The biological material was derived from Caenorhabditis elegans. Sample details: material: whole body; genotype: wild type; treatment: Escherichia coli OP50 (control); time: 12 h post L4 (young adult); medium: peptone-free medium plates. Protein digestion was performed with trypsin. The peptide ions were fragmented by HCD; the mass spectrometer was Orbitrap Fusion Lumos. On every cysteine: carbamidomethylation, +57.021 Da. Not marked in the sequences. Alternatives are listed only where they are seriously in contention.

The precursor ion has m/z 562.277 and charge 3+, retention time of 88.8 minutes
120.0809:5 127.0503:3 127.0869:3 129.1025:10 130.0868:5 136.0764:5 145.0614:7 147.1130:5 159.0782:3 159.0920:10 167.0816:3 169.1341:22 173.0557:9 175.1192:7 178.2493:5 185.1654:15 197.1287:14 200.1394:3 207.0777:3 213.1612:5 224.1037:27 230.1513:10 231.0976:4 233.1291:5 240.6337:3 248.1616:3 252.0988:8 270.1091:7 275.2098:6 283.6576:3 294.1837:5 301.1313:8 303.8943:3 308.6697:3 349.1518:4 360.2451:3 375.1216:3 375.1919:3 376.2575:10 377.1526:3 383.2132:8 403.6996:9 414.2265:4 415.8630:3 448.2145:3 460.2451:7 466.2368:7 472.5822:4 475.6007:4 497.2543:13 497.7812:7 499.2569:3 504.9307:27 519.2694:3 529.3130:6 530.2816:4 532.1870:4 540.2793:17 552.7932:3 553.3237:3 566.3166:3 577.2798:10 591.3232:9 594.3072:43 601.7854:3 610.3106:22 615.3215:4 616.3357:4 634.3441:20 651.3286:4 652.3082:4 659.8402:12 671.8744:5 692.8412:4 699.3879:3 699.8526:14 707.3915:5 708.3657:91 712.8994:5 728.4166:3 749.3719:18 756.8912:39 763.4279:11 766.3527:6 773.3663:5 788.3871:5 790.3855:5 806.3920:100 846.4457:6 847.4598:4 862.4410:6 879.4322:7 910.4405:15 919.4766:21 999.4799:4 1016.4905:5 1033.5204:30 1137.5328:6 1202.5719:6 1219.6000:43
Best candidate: DGPPVWNIGDEETKK, confident
Formula: C74H113N19O26
Explained intensity: 71%
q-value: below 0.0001
Stretches of unproven order: D1-G2
Interpreted peaks:
y(1)-H2O	129.1025
y(1)-NH3	130.0868
a(2)	145.0614
y(1)	147.1130
imm W	159.0920
int. PV-CO	169.1341
b(2)	173.0557
int. PV	197.1287
int. TK	230.1513
int. ET	231.0976
b(3)-H2O	252.0988
b(3)	270.1091
y(2)	275.2098
int. PPV	294.1837
int. WN	301.1313
y(5)-H2O++	308.6697
b(4)-H2O	349.1518
y(6)++	375.1919
y(3)	376.2575
y(7)++	403.6996
b(5)-H2O	448.2145
y(8)++	460.2451
b(5)	466.2368
y(12)+++	472.5822
int. PVWN	497.2543
y(13)+++	504.9307
int. PPVWN	594.3072
y(10)-NH3++	601.7854
y(10)++	610.3106
y(5)-H2O	616.3357
y(5)	634.3441
y(11)-NH3++	651.3286
b(6)	652.3082
y(11)++	659.8402
y(12)-NH3++	699.8526
int. PPVWNI	707.3915
y(12)++	708.3657
y(6)	749.3719
y(13)++	756.8912
b(7)	766.3527
y(7)-H2O	788.3871
y(7)	806.3920
b(8)	879.4322
y(8)	919.4766
y(9)-NH3	1016.4905
y(9)	1033.5204
y(10)-NH3	1202.5719
y(10)	1219.6000